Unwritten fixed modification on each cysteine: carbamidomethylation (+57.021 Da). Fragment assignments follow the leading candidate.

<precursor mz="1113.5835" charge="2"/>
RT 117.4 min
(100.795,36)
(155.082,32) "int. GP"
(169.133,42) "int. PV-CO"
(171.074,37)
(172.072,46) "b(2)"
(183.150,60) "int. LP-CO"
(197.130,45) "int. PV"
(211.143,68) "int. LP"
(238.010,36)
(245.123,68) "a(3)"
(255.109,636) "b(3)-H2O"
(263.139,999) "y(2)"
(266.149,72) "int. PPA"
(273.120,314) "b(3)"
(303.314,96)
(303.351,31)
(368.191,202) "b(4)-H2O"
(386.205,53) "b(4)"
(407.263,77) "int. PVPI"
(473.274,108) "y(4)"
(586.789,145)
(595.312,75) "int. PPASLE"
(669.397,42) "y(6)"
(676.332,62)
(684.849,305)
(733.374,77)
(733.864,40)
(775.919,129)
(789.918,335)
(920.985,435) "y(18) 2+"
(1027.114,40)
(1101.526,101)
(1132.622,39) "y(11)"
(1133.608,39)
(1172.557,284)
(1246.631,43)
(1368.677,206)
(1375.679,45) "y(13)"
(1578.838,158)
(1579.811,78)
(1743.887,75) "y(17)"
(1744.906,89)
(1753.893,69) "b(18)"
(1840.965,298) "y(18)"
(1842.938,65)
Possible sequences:
1. NGTLPPASLENGPTHAPVPIPF (90%)
Modified residues: none; Elemental formula: C102H156N26O30; Monoisotopic mass: 2225.1481 Da; Bonds covered: 9 of 21; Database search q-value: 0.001; Measured neutral mass: 2225.152 Da; Order not shown by the fragments: N1-G2, P6-L9, E10-N11, G12-A16, P17-V18, P19-I20, P21-F22

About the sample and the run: Peptides were generated by digestion with trypsin. The data were collected using HCD fragmentation.